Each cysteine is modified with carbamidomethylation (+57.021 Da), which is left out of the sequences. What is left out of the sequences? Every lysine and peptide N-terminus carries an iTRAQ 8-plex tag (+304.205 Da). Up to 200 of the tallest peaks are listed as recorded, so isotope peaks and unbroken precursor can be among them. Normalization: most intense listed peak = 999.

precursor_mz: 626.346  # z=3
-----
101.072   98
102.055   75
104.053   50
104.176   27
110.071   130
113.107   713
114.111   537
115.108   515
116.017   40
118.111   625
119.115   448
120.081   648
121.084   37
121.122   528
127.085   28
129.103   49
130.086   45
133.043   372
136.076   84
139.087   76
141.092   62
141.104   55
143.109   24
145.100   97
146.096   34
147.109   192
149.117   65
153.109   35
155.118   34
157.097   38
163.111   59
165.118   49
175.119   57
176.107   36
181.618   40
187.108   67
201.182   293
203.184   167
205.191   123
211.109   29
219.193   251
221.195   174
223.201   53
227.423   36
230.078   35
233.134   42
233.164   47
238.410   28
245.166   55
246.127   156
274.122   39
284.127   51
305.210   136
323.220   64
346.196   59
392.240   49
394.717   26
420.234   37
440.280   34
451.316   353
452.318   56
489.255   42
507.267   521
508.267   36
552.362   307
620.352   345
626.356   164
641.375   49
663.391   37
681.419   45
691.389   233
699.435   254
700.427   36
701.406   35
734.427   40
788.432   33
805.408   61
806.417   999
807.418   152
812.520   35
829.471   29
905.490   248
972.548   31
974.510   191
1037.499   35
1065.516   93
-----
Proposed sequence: SDLADVCLFTK
How sure: 99%
Elemental formula: C69[13C]14H137N19[15N]2O25S
Theoretical neutral mass: 1876.0226 Da
Intensity explained: 63%
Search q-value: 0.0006
Precursor neutral mass: 1876.016 Da
Order taken from the database: none
What each peak is: tag reporter 113.107 | tag reporter 114.111 | tag reporter 115.108 | tag reporter 118.111 | tag reporter 119.115 | tag reporter 121.122 | C(cam) immonium 133.043 | internal-CL-CO 246.127 | internal-CL 274.122 | whole tag 305.210 | b1 392.240 | y1 451.316 | y1 M+1 452.318 | b2-H2O 489.255 | b2 507.267 | b2 M+1 508.267 | y2 552.362 | b3 620.352 | a4 663.391 | y3-H2O 681.419 | b4 691.389 | y3 699.435 | b5 806.417 | b5 M+1 807.418 | y4 812.520 | b6 905.490 | y5 972.548 | b7 1065.516

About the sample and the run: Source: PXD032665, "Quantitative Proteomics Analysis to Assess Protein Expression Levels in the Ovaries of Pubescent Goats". Sample from Capra hircus. The sample: strain: Anhui white goat; material: ovary; itraq mix: prepubertal and pubertal ovaries. Proteolysis was carried out with trypsin. The instrument used was Q Exactive HF.